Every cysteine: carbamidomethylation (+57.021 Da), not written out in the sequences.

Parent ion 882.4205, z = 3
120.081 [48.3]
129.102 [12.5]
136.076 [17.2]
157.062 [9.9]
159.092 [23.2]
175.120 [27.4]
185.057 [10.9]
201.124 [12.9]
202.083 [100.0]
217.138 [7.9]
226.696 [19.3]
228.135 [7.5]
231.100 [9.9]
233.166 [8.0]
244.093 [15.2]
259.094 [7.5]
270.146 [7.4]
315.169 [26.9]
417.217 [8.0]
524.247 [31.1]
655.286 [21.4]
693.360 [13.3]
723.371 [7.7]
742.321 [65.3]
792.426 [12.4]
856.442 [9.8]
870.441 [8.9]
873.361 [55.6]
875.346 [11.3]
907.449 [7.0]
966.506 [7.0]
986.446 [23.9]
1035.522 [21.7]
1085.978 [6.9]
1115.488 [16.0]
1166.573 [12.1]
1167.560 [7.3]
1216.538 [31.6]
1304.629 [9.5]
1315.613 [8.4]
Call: HVVLDEVDQMLDMGFADQVEEIL
Confidence: tentative
Precursor neutral mass: 2644.240 Da
Marked peaks: {"imm. F": 120.081, "b6+": 693.360, "b7+": 792.426, "b8+": 907.449, "b9+": 1035.522, "b10+": 1166.573}

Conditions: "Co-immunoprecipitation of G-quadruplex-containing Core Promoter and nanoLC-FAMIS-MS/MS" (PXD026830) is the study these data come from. The material is from Homo sapiens. Sample details: strain: HEK293T; material: nuclear extract; extract: pull-down with biotinylated G4-containing core promoter DNA; treatment: vehicle (DMSO). Digestion: trypsin. Instrument: Orbitrap Exploris 480 (fragmentation by HCD).